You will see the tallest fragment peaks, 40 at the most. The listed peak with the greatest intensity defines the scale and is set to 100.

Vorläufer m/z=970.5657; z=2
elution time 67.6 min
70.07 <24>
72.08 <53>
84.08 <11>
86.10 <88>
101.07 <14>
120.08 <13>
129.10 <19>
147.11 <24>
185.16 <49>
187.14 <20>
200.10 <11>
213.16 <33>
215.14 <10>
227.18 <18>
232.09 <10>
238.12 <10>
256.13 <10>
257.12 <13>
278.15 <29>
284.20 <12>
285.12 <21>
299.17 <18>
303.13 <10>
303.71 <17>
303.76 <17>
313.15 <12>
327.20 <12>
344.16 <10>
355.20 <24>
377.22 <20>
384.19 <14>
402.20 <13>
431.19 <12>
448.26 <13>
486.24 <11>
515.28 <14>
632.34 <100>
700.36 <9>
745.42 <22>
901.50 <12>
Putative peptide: VLSGSAQGILIGVLPSAVMK
Probability: 99%
Competing matches: none close
Modifications: none
Formula: C87H154N22O25S
Precursor error: -0.4 ppm
Cleavages seen: 9 of 19
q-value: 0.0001
Measured neutral mass: 1939.117 Da
Residues whose order the peaks leave open: V1-L2, S3-A6, Q7-G8, I9-V13, P15-S16
Peak labels: {"imm(P)": 70.07, "imm(V)": 72.08, "imm(K-NH3)": 84.08, "imm(L/I)": 86.10, "imm(Q)": 101.07, "y(1)-H2O": 129.10, "y(1)": 147.11, "a(2)": 185.16, "internal-AQ": 200.10, "b(2)": 213.16, "internal-IL": 227.18, "internal-SGS": 232.09, "internal-PSA-H2O": 238.12, "internal-PSA": 256.13, "internal-AQG": 257.12, "y(2)": 278.15, "internal-GIL": 284.20, "internal-QGI": 299.17, "internal-SGSA": 303.13, "internal-GSAQ": 344.16, "internal-PSAV": 355.20, "y(3)": 377.22, "y(4)": 448.26, "internal-PSAVM": 486.24, "b(6)": 515.28, "y(6)": 632.34, "b(8)": 700.36, "y(7)": 745.42}

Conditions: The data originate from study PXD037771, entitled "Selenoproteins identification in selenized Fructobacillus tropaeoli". The sample was prepared from Fructobacillus tropaeoli. Experimental condition: strain: CRL 2034; material: cell-free extract; medium: MRSf; time: 24 h growth; extract: size-exclusion chromatography selenium peak fraction, trypsin digest. Proteins were subjected to digestion with trypsin. Precursors were fragmented using HCD; instrument: Q Exactive HF.